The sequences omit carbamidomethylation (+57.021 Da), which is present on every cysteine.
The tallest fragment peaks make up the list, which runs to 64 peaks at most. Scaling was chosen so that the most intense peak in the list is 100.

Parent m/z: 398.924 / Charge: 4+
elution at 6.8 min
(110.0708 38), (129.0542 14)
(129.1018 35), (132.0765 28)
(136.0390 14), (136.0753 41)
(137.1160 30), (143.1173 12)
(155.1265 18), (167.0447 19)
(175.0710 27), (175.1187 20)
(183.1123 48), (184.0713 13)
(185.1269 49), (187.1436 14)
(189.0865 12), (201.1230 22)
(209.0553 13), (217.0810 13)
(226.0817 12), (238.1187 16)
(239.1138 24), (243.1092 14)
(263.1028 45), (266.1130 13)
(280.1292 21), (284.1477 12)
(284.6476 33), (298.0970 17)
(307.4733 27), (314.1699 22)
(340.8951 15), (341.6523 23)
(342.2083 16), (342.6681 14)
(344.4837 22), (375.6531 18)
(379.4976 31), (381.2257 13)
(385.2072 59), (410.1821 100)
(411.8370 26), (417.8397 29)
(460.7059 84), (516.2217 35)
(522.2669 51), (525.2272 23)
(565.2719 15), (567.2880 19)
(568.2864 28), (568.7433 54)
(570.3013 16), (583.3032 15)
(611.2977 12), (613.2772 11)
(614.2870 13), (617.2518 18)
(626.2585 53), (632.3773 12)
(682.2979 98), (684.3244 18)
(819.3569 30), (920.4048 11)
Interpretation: NQVDSETHCHAER[Label:13C(6)15N(4)], secure, 99%
PTMs: a heavy SILAC label on R13 | Calculated mass: 1591.6673 Da | Explained intensity: 54% | Cleavages seen: 11 of 12 | Source protein: DNA dC->dU-editing enzyme APOBEC-3C (APOBEC3C, Q9NRW3) | Position in protein: 57-69 | Protein's organism: Homo sapiens | Order not shown by the fragments: N1-Q2
Peak annotations: 410.18 [y6++]; 682.30 [y5]; 460.71 [y7++]; 385.21 [y3]; 568.74 [y9++]; 626.26 [y10++]; 522.27 [y4]; 185.13 [y1]; 110.07 [immonium H]; 516.22 [y8-H2O++]; 379.50 [y9+++]; 819.36 [y6]; 417.84 [y10+++]; 307.47 [y7+++]; 239.11 [internal-TH]; 525.23 [y8++]; 341.65 [y5++]; 314.17 [y2]; 617.25 [y10-H2O++]; 298.10 [internal-HC]; 243.11 [b2]; 217.08 [internal-SE]; 189.09 [internal-SE-CO]; 226.08 [b2-NH3]; 920.40 [y7]

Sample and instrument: Origin (species): Homo sapiens. Conditions of this sample: strain: PC-3; material: cells; extract: streptavidin pull-down of APEX-biotinylated proteins; silac mix: light empty-vector APEX control and heavy APEX-G3BP1. Enzyme: trypsin. Note that the data were acquired on Orbitrap Fusion Lumos with HCD fragmentation.